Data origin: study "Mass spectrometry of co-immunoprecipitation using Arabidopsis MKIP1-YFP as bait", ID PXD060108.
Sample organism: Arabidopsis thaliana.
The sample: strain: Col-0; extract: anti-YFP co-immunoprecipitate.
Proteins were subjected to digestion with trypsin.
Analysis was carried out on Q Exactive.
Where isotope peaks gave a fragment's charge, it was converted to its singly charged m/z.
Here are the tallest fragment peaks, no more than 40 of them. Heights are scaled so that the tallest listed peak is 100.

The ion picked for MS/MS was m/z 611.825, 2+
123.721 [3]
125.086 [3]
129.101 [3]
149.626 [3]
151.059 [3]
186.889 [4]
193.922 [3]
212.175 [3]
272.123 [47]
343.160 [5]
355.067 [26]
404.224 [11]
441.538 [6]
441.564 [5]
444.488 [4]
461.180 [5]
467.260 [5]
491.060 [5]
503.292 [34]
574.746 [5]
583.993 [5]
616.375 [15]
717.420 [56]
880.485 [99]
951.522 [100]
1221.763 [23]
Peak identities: y3 = 404.224, y4 = 503.292, y5 = 616.375, y6 = 717.420, y7 = 880.485, y8 = 951.522, b3 = 272.123, b4 = 343.160, y8-18^2+ = 467.260
Candidate sequences:
#1 DGVAYTLVTQR (confidence 99%)
Calculated mass: 1221.6354 Da; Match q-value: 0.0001; Order not shown by the fragments: D1-V3, T9-R11